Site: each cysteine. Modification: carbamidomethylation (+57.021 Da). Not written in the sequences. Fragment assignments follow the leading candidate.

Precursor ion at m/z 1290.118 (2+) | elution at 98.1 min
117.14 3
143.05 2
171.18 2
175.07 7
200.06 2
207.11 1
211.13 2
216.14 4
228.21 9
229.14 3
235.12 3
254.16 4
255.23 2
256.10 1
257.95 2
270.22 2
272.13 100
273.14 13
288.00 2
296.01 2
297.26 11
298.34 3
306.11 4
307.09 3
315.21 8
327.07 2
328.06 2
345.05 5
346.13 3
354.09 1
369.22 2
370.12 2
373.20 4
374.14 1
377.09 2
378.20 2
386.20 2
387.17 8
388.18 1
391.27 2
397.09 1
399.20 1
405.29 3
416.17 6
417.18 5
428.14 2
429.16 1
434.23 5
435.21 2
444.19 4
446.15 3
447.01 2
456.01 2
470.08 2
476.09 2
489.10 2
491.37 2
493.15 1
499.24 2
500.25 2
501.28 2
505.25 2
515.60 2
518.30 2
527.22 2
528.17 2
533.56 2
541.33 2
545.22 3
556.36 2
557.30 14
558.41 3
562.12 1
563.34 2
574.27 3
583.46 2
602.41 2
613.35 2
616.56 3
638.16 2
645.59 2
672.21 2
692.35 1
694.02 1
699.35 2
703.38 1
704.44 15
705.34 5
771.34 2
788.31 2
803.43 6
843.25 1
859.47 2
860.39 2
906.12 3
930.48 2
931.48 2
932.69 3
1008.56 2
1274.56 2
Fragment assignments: 175.07 is y1 +R; 272.13 is y2 +P; 387.17 is y3 +D; 557.30 is y5 +GL; 704.44 is y6 +F; 803.43 is y7 +V; 228.21 is b2 +VQ; 315.21 is b3 +S; 254.16 is y2-H2O; 369.22 is y3-H2O; 297.26 is b3-H2O; 444.19 is b4-H2O; 788.31 is b8-H2O; 859.47 is b9-H2O; 860.39 is b9-NH3; 434.23 is a4; 505.25 is a5; 388.18 is y3 isotope; 558.41 is y5 isotope; 705.34 is y6 isotope
Leading candidate: VQSFAGTDAADIELNDEVFGLDPR
How sure: very high, 99%
Formula: C112H171N29O41
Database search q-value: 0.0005
Protein match: Large ribosomal subunit protein uL4 (rplD, A0A147ITK0)
Residues: 5-28
Measured neutral mass: 2578.221 Da
Order not fixed by the main ion series: V1-Q2, F4-E17, G20-L21

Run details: Species in the dataset: Rhizobium sp. Leaf68 and Sphingomonas sp. Leaf257. The digest was prepared with trypsin. Recorded with HCD fragmentation (instrument: Orbitrap Fusion). Expect fragment mass errors of up to 0.5 m/z.